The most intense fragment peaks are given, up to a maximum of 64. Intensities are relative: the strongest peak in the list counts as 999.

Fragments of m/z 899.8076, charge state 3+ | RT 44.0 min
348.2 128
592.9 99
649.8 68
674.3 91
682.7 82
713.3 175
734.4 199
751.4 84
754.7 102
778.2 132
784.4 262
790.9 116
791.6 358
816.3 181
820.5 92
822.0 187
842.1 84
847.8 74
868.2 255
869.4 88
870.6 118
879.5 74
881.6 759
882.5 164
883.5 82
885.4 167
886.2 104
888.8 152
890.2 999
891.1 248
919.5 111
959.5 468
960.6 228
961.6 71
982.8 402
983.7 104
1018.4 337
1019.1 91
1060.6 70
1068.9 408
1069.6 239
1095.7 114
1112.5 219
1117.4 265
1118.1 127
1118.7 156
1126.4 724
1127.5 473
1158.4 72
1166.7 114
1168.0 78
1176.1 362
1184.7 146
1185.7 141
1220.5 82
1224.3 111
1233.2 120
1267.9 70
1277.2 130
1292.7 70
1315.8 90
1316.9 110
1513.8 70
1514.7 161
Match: AYLVDTAK(cam)PTPTPTPKPSTPTTNNK - 75%
Fragment annotation: y17++ (890.2), y21++ (1126.4), y9 (959.5), y20++ (1068.9), y18++ (982.8), y19++ (1018.4), b10 or y21-H2O++ (1117.4), y22+++ (784.4), y10-H2O (1069.6), y9 iso1 (960.6), b7 (734.4), y23+++ (822.0), y11 (1184.7), b3 (348.2), y15++ (790.9), y22-H2O++ or y11-H2O (1166.7), b8 (919.5), y11++ (592.9), y6 (674.3), b12 (1315.8), y21+++ (751.4), b14 (1513.8)

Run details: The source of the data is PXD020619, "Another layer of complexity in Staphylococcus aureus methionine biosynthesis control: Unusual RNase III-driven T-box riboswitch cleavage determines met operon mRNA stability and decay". Derived from Staphylococcus aureus subsp. aureus str. Newman. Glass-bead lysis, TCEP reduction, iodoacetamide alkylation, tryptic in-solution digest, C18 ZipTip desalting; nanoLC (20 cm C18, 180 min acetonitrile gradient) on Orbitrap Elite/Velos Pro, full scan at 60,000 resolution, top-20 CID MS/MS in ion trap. Experimental condition: strain: Newman; material: cells; medium: chemically defined medium without methionine; treatment: methionine addition after methionine deprivation; dose: 10 mM methionine; time: 240 min after methionine addition; method: Orbitrap Elite, label-free. Peptides were produced with trypsin as the protease. Fragmentation | CID. Low-resolution MS/MS; allow 0.5 m/z on fragment masses.